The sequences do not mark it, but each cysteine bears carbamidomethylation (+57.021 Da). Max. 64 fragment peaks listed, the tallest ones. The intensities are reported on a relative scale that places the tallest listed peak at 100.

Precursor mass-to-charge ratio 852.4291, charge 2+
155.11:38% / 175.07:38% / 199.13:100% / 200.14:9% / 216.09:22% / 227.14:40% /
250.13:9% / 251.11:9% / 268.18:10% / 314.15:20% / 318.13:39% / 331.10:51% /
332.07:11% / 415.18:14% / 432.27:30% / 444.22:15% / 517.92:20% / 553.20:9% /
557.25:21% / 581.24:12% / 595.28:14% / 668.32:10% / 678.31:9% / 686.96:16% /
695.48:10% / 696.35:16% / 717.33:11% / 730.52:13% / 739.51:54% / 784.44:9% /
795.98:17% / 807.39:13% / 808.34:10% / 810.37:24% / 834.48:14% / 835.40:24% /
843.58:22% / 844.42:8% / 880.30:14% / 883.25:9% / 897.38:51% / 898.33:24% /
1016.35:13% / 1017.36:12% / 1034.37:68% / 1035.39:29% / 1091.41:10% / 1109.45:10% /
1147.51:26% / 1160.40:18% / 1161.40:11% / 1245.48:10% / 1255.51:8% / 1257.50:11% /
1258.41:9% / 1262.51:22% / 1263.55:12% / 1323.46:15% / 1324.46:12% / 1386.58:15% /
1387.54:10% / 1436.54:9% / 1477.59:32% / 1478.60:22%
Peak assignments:
y1 +K[Label:13C(6)15N(2)]: 155.11
y2 +Y: 318.13
y3 +N: 432.27
y4 +Y: 595.28
y5 +T: 696.35
y6 +N: 810.37
y7 +S: 897.38
y8 +H: 1034.37
y8 2+: 517.92
y9 +I: 1147.51
y10 +D: 1262.51
y12 +SQ: 1477.59
y12 2+: 739.51
y13 2+ +I: 795.98
b2 +LI: 227.14
b3 +S: 314.15
b5 +QD: 557.25
b7 +IH: 807.39
b10 +SNT: 1109.45
b12 +YN: 1386.58
y3-NH3: 415.18
y5-H2O: 678.31
y10-NH3: 1245.48
b10-H2O: 1091.41
b11-NH3: 1255.51
a2: 199.13
parent-H2O 2+: 843.58
y7 iso1: 898.33
y8 iso1: 1035.39
y10 iso1: 1263.55
b12 iso1: 1387.54
y12 iso1: 1478.60
Putative peptide: LISQDIHSNTYNYK[Label:13C(6)15N(2)]
Certainty: high, 99%
Not ruled out: -
Modifications: a heavy SILAC label on K14
Formula: C69[13C]6H114N18[15N]2O25
Calculated mass: 1702.8406 Da
Share of listed intensity explained: 65%
Backbone bonds with an ion: 13 of 13
Measured neutral mass: 1702.844 Da
Order not fixed by the main ion series: none

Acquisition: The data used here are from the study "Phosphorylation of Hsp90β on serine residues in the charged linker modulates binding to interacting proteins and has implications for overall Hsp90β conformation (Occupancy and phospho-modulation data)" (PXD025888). The origin of the sample is Homo sapiens. Instrument of acquisition: Orbitrap Fusion. Expect fragment mass errors of up to 0.5 m/z.